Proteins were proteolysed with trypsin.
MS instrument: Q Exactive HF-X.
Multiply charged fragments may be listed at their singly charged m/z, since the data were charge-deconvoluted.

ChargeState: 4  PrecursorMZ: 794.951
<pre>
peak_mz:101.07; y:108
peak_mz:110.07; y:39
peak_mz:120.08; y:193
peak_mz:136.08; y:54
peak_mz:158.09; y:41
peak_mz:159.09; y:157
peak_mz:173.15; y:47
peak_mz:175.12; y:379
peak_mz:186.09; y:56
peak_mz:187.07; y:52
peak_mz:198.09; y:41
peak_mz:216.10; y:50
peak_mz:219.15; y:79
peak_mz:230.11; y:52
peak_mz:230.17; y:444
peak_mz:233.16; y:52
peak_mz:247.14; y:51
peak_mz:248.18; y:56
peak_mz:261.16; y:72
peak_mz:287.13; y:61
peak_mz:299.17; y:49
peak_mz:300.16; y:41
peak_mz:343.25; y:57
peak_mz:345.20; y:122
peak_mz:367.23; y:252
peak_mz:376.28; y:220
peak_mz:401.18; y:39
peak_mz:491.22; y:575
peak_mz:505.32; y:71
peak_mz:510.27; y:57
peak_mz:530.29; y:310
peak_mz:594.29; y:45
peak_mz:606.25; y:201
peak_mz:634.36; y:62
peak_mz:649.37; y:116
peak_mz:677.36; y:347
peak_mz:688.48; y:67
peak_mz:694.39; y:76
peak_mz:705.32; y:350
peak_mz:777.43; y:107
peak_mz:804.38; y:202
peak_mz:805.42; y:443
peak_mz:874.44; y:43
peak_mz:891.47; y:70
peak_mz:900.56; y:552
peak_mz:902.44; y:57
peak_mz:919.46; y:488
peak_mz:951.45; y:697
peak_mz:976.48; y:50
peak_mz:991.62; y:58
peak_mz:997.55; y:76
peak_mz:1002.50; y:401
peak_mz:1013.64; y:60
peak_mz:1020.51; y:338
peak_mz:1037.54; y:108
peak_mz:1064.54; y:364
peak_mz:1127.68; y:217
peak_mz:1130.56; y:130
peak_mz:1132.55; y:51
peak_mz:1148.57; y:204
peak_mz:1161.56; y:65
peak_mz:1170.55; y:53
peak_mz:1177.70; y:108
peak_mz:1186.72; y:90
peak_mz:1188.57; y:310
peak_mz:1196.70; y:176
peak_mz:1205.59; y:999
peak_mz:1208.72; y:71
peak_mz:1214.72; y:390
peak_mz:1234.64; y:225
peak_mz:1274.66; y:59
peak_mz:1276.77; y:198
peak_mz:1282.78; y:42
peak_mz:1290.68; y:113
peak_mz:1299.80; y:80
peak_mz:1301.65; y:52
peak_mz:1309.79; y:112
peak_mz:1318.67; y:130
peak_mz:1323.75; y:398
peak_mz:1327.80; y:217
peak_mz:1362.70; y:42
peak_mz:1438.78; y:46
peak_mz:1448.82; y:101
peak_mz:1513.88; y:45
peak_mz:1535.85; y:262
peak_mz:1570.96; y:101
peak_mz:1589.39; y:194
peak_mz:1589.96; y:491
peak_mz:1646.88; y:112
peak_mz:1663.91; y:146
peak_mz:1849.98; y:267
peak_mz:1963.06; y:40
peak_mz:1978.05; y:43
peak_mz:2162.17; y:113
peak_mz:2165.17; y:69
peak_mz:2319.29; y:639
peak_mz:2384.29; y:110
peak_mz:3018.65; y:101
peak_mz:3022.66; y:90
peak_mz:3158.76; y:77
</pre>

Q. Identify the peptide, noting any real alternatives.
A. [TMT6plex]-K[TMT6plex]TPDINSLWQSGDVWK[TMT6plex]EEK[TMT6plex] [99%]

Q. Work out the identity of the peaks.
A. 101.07: imm Q; 159.09: imm W; 230.17: cleaved tag; 376.28: y1; 505.32: y2; 634.36: y3; 688.48: b2; 900.56: b4; 991.62: y4; 1013.64: b5; 1127.68: b6; 1177.70: y5; 1186.72: a7; 1196.70: b7-H2O; 1214.72: b7; 1276.77: y6; 1299.80: a8; 1309.79: b8-H2O; 1327.80: b8; 1448.82: y8; 1513.88: b9; 1535.85: y9; 1646.88: y10-NH3; 1663.91: y10; 1849.98: y11; 1963.06: y12

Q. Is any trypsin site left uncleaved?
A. 2 (after K1 and K16).